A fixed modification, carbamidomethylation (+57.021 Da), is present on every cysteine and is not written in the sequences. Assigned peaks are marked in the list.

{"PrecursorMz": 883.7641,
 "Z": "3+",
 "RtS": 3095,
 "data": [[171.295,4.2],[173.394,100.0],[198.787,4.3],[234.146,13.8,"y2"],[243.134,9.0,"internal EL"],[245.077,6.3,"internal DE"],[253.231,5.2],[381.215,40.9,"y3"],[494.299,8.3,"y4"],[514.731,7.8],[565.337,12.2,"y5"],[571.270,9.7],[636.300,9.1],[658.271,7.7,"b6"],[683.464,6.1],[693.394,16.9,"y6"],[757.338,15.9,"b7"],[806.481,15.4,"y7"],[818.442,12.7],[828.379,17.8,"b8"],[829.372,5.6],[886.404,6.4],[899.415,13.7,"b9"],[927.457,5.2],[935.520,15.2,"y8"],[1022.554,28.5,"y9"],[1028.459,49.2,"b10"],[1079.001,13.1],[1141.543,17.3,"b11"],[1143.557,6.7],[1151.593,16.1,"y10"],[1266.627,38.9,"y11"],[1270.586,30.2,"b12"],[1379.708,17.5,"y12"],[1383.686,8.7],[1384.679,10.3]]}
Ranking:
* SPTDQEVAAELEIDESELQAIFSK - very strong, 98%
Formula: C114H181N27O45
Calculated monoisotopic mass: 2648.2705 Da
Error: -0.0 ppm
Intensity explained: 65%
Cleavages seen: 17 of 23
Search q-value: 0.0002
Protein: RNA polymerase sigma-D factor (sigD, A0A0D8FVY2)
Taxon: Ferrimicrobium acidiphilum
Precursor neutral mass: 2648.270 Da
Stretches of unproven order: S1-E6, S23-K24

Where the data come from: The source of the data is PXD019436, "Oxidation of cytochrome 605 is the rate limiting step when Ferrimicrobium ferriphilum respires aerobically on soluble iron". This one is from Ferrimicrobium acidiphilum DSM 19497. Sample details: run type: fraction series; strain: DSM 19497; material: cells; fraction: basic reverse phase fraction 07. The protease used was trypsin. Fragment spectra were generated by HCD and measured on Orbitrap Fusion.